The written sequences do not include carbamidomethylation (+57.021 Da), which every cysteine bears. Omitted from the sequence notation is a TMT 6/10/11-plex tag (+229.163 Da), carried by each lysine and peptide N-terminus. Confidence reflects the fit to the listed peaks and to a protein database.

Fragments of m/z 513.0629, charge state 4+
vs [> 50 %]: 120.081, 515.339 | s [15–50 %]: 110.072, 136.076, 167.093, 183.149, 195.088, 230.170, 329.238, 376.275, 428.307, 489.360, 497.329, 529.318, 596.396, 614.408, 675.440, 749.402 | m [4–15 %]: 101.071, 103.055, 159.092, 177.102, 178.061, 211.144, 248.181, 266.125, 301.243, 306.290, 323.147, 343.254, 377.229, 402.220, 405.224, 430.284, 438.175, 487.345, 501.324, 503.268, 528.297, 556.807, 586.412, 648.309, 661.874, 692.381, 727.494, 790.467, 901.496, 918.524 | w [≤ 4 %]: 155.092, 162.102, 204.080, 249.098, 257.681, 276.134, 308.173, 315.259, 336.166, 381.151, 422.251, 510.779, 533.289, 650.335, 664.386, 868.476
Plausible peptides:
#1 VVSVLPIGHQDWLK - 99%
Calculated mass: 2048.2188 Da | Precursor neutral mass: 2048.222 Da | Order not shown by the fragments: P6-I7
Identified fragments:
imm(Q) 101.07
imm(H) 110.07
imm(W) 159.09
GH-CO internal 167.09
LP-CO internal 183.15
GH internal 195.09
LP internal 211.14
cleaved tag 230.17
HQ internal 266.13
a1 301.24
IGH internal 308.17
GHQ internal 323.15
b1 329.24
y1 376.28
HQD internal 381.15
PIGH internal 405.22
b2 428.31
GHQD internal 438.18
a3 487.35
y2 489.36
b3-H2O 497.33
b3 515.34
y6++ 528.30
y7++ 556.81
a4 586.41
b4-H2O 596.40
b4 614.41
PIGHQD internal 648.31
y9++ 661.87
y3 675.44
b5 727.49
y4 790.47
y5-NH3 901.50
y5 918.52

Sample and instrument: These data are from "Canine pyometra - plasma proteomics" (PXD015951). The biological source of the sample is Canis lupus familiaris. Sample conditions: material: blood plasma. The digest was prepared with trypsin. The measurements were made on Q Exactive Plus.